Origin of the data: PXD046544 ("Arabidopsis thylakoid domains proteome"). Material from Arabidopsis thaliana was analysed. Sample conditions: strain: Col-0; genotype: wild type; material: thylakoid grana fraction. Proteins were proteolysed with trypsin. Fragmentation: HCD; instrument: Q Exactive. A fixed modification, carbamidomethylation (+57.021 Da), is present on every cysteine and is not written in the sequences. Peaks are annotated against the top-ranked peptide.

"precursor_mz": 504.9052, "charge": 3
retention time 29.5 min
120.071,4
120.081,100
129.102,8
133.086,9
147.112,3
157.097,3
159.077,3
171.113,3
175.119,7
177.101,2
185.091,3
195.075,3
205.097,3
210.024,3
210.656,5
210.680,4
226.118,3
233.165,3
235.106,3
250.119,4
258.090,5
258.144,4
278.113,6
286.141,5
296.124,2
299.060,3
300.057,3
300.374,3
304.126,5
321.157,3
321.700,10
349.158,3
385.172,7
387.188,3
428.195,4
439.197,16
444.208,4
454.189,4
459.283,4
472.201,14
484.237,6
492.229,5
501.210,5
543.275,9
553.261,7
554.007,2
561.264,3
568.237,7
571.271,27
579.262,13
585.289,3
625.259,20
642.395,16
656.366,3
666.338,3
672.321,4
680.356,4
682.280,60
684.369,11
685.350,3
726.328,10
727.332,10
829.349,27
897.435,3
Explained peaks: 175.119 y1 +R | 439.197 y3 +TM(diox) | 568.237 y4 +E | 625.259 y5 +G | 682.280 y6 +G | 829.349 y7 +F | 185.091 b2 +SP | 286.141 b3 +T | 472.201 b5 +GE | 571.271 b6 +V | 304.126 y5-H2O++ | 454.189 b5-H2O | 553.261 b6-H2O | 666.338 b7-H2O | 157.097 a2 | 258.144 a3 | 444.208 a5 | 543.275 a6 | 159.077 TG internal | 177.101 FG-CO internal | 205.097 FG internal | 385.172 PTGE internal | 387.188 TGEV internal | 484.237 PTGEV internal | 120.081 imm(F)
Best hit: SPTGEVIFGGETM(diox)R
ID confidence: highly likely
Alternative assignments: none close
Mods: dioxidation on M13
Elemental formula: C63H101N17O24S
Explained intensity: 64%
Bond coverage: 10 of 13
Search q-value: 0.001
Protein's organism: Arabidopsis thaliana
Measured neutral mass: 1511.694 Da